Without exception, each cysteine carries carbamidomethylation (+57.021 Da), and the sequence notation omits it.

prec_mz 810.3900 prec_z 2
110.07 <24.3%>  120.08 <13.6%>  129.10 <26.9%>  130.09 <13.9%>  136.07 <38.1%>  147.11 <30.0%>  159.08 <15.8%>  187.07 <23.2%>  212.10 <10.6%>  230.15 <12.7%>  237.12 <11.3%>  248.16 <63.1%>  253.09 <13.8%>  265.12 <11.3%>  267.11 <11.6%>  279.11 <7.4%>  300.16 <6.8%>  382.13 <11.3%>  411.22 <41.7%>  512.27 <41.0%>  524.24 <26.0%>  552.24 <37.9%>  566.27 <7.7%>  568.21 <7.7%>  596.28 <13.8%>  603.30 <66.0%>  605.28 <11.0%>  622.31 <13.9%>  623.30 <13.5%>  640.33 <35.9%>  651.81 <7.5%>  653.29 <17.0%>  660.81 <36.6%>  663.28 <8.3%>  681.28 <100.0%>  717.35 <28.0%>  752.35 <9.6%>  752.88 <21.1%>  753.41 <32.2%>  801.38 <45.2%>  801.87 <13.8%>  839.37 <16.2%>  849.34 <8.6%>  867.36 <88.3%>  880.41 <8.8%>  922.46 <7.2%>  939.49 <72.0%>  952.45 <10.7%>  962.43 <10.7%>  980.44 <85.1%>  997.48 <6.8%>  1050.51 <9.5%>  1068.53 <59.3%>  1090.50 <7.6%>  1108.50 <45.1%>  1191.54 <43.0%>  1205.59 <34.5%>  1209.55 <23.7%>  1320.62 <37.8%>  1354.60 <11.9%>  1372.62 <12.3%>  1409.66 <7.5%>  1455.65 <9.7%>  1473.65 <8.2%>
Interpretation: DALDHEWIQTYTK - 99%
PTMs: none
Elemental formula: C73H106N18O24
Monoisotopic mass: 1618.7627 Da
Mass error: +1.7 ppm
Neutral mass: 1618.765 Da
Matched peaks:
y1: 147.11
y2: 248.16
y3: 411.22
y4: 512.27
y5: 640.33
y6: 753.41
y7: 939.49
y8: 1068.53
y9: 1205.59
y9^2+: 603.30
y10: 1320.62
y10^2+: 660.81
y11^2+: 717.35
y12^2+: 752.88
b2: 187.07
b3: 300.16
b5: 552.24
b6: 681.28
b7: 867.36
b8: 980.44
b9: 1108.50
b10: 1209.55
b10^2+: 605.28
b11: 1372.62
b12: 1473.65
y1-H2O: 129.10
y1-NH3: 130.09
y2-H2O: 230.15
y5-H2O: 622.31
y5-NH3: 623.30
y7-NH3: 922.46
y8-H2O: 1050.51
y10-H2O^2+: 651.81
b6-H2O: 663.28
b7-H2O: 849.34
b8-H2O: 962.43
b9-H2O: 1090.50
b10-H2O: 1191.54
b10-H2O^2+: 596.28
b11-H2O: 1354.60
b12-H2O: 1455.65
a2: 159.08
a5: 524.24
a6: 653.29
a7: 839.37
a8: 952.45
precursor-H2O^2+: 801.38
precursor-NH3^2+: 801.87
internal-TY-CO: 237.12
internal-DH: 253.09
internal-TY: 265.12
internal-HE: 267.11
internal-DHE: 382.13
internal-HEWI: 566.27
internal-DHEW: 568.21
imm. H: 110.07
imm. Y: 136.07

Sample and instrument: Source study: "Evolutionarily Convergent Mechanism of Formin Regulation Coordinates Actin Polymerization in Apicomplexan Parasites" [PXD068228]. Source organism: Toxoplasma gondii ME49. Conditions of this sample: strain: ME49; extract: in-gel tryptic digest. The peptides result from digestion with trypsin. Instrument | Orbitrap Eclipse.